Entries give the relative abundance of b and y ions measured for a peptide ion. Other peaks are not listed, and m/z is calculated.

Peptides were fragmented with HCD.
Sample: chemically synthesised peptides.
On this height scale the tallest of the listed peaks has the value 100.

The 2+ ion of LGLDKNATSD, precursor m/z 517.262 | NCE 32
134.045	83	y1
171.113	47	b2
221.077	96	y2
284.197	11	b3
322.124	12	y3
399.224	14	b4
407.227	9	b8^2
432.209	14	y8^2
460.720	12	y9^2
635.299	23	y6
712.399	33	b7
750.326	71	y7
813.446	35	b8
863.411	37	y8
920.432	100	y9

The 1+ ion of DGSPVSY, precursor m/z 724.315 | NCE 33
173.056	7	b2
182.081	15	y1
260.088	39	b3
269.113	54	y2
357.140	38	b4
368.182	8	y3
456.209	36	b5
465.234	100	y4
543.241	16	b6

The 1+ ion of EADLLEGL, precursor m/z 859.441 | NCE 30
132.102	1	y1
201.087	3	b2
316.114	37	b3
318.166	6	y3
429.198	100	b4
542.282	58	b5
671.325	9	b6

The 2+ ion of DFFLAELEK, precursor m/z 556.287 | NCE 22
147.113	4	y1
263.103	74	b2
276.155	3	y2
389.239	4	y3
410.171	42	b3
425.239	28	y7^2
498.774	3	y8^2
518.282	11	y4
523.255	9	b4
589.319	58	y5
594.292	4	b5
702.403	64	y6
723.335	2	b6
836.419	1	b7
849.472	100	y7
965.461	1	b8